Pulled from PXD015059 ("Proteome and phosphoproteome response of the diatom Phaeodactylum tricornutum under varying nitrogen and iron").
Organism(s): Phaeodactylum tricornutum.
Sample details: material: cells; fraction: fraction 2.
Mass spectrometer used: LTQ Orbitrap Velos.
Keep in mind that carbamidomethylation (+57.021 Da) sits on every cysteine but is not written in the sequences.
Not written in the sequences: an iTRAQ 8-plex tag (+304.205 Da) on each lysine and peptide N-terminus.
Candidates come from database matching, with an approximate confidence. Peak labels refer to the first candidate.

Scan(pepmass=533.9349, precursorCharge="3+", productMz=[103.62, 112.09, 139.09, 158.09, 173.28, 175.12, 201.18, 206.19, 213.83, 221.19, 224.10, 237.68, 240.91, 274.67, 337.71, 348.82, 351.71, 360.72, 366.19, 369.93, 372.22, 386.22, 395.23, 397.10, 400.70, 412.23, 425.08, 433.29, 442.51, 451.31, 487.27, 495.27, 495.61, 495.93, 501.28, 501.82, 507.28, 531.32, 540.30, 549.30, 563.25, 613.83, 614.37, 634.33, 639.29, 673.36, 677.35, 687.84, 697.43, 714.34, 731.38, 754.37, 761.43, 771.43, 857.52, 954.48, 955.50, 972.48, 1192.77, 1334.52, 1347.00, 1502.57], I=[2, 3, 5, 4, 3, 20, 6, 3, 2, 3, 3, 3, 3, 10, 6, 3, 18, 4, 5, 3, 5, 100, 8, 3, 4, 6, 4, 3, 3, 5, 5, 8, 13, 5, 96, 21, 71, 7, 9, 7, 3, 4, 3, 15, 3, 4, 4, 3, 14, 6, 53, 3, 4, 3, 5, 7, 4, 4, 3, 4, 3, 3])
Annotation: R-NH3 immonium (112.09), y1-NH3 (158.09), y1 (175.12), b2^2+ (274.67), b4^2+ (351.71), y6^2+ (366.19), b5-H3PO4^2+ (386.22), y7-H3PO4^2+ (400.70), parent-H3PO4^3+ (501.28), b2-NH3 (531.32), b8-H3PO4^2+ (540.30), b9-H3PO4^2+ (613.83), y5 (634.33), y6 (731.38), b5-H3PO4 (771.43), y9-H3PO4 (954.48)
Sequence: SRPGS(ph)PPNFTR
Estimated confidence: 0.99
Next best: n/a
Mods: phosphorylation on S5 | Elemental formula: C59[13C]7H107N21[15N]O22P | Bond coverage: 5 of 10 | Stretches of unproven order: S1-R2, P3-G4, P7-T10